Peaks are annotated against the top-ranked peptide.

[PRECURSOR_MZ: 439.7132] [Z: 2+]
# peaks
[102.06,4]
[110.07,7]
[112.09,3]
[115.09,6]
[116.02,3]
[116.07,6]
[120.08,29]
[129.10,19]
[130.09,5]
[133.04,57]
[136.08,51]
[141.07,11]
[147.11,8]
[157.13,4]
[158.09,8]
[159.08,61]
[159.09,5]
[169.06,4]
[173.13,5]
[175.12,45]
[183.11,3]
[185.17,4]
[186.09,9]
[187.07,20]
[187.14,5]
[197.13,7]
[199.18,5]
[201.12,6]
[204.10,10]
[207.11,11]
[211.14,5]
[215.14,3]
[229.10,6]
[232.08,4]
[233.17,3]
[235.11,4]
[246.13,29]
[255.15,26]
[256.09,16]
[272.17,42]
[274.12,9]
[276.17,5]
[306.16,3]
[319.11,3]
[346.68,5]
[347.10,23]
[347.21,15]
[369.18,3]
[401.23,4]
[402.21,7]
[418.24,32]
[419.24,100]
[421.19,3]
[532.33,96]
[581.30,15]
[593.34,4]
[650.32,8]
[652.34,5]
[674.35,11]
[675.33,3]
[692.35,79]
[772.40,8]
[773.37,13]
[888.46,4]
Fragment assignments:
175.12,y1 +R
272.17,y2 +P
419.24,y3 +F
532.33,y4 +L
692.35,y5 +C(cam)
346.68,y5++
187.07,b2 +DA
347.10,b3 +C(cam)
158.09,y1-NH3
255.15,y2-NH3
401.23,y3-H2O
402.21,y3-NH3
675.33,y5-NH3
169.06,b2-H2O
159.08,a2
319.11,a3
232.08,AC(cam) internal
246.13,C(cam)L-CO internal
274.12,C(cam)L internal
421.19,C(cam)LF internal
112.09,imm(R-NH3)
120.08,imm(F)
133.04,imm(C(cam))
Interpretation: DAC(cam)LFPR 99%
Modifications: carbamidomethylation on C3 | Calculated monoisotopic mass: 877.4116 Da | Precursor mass error: +0.3 ppm | Bond coverage: 5 of 6 | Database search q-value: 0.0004 | Source protein: asparagine--tRNA ligase (Tb04.1H19.630, Q584F6) | Residues: 733-739 | Observed mass: 877.412 Da | Residues the ladder does not order: D1-A2

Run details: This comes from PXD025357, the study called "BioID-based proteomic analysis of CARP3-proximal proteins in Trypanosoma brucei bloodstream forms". The sample comes from Trypanosoma brucei. The sample: material: cells; time: bloodstream form. enzyme=trypsin. The experiment used Q Exactive as its mass spectrometer. Fragment m/z values are singly charged equivalents where a charge could be assigned, and as recorded otherwise.